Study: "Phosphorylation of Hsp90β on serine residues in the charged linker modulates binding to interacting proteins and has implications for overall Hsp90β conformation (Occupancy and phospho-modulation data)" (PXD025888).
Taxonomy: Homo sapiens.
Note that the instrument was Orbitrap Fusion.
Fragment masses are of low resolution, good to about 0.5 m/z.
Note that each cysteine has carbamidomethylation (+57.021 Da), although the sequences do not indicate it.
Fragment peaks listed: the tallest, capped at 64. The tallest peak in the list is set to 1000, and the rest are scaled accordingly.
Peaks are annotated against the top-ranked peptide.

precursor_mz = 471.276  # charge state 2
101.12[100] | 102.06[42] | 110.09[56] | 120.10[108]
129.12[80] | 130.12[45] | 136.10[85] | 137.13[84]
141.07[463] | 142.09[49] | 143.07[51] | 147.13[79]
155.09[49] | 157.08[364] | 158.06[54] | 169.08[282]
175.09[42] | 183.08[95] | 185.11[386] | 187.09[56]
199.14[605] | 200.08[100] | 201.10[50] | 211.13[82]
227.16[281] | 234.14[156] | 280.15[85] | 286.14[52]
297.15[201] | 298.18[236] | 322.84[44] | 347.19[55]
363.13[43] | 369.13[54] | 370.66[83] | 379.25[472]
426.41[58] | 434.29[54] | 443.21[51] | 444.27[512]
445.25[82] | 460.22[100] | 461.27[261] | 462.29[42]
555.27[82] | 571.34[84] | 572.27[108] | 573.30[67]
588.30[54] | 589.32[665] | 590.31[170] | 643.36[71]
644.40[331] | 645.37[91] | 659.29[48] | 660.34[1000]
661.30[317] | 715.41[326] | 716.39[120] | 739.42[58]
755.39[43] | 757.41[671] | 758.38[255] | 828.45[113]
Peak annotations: 298.18 y2 | 461.27 y3 | 589.32 y4 | 660.34 y5 | 757.41 y6 | 379.25 y6++ | 828.45 y7 | 644.40 b6 | 280.15 y2-H2O | 443.21 y3-H2O | 444.27 y3-NH3 | 571.34 y4-H2O | 572.27 y4-NH3 | 643.36 y5-NH3 | 157.08 a2 | 185.11 y1 or b2 | 136.10 imm(Y) | 445.25 y3-NH3 isotope | 590.31 y4 isotope | 645.37 b6 isotope | 661.30 y5 isotope | 758.38 y6 isotope
Best candidate: LAPAQYIR[Label:13C(6)15N(4)] (0.99)
Elemental formula: C37[13C]6H70N8[15N]4O11 | Calculated mass: 940.5370 Da | Protein match: SNW domain-containing protein 1 (SNW1, Q13573) | Position in protein: 171-178 | Taxon: Homo sapiens | Measured neutral mass: 940.537 Da